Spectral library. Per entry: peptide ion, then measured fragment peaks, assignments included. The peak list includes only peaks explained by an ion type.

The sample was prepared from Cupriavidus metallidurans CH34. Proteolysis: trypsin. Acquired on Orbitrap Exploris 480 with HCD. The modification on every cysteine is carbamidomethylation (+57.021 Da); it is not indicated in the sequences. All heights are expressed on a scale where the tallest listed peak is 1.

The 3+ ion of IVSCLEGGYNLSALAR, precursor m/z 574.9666
159.076=0.086 int. SA
173.128=0.302 int. LS-CO
175.119=0.365 y1
185.165=0.433 a2
201.122=0.071 int. LS
213.160=0.179 b2
229.128=0.075 y2-NH3
244.094=0.076 int. EGG
248.071=0.127 int. SC
272.159=0.071 int. LSA
278.111=0.070 int. YN
359.240=0.107 y3
361.155=0.103 int. SCL
430.277=0.416 y4
517.310=1.000 y5
630.398=0.283 y6
727.406=0.080 y7-NH3
744.433=0.188 y7
1021.543=0.148 y10
1150.584=0.076 y11
Estimated probability: 0.99

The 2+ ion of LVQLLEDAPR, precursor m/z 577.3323
175.119=0.116 y1
185.165=1.000 a2
213.160=0.705 b2
214.156=0.123 int. QL-CO
228.134=0.089 int. VQ
242.152=0.060 int. QL
243.135=0.044 int. LE
255.145=0.122 y2-NH3
272.172=0.129 y2
341.218=0.259 b3
343.208=0.383 y3
355.234=0.040 int. QLL
458.236=0.189 y4
462.251=0.172 y8-H2O^2
587.278=0.330 y5
700.362=0.494 y6
813.445=0.444 y7
923.497=0.057 y8-H2O
924.482=0.182 y8-NH3
941.508=0.479 y8
1040.583=0.054 y9
Estimated probability: 0.99

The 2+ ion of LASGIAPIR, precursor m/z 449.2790
143.119=0.058 int. GI-CO
145.061=0.038 int. SG
157.133=0.652 a2
158.092=0.038 y1-NH3
159.076=0.039 int. AS
171.113=0.041 int. GI
175.119=0.380 y1
185.128=0.365 b2
258.145=0.064 int. SGI
329.181=0.042 b4
368.229=0.206 y3-NH3
385.254=0.211 y3
439.266=0.049 y4-NH3
456.293=0.397 y4
569.376=0.097 y5
626.399=0.260 y6
713.430=1.000 y7
766.453=0.041 y8-H2O
784.467=0.291 y8
Estimated probability: 0.99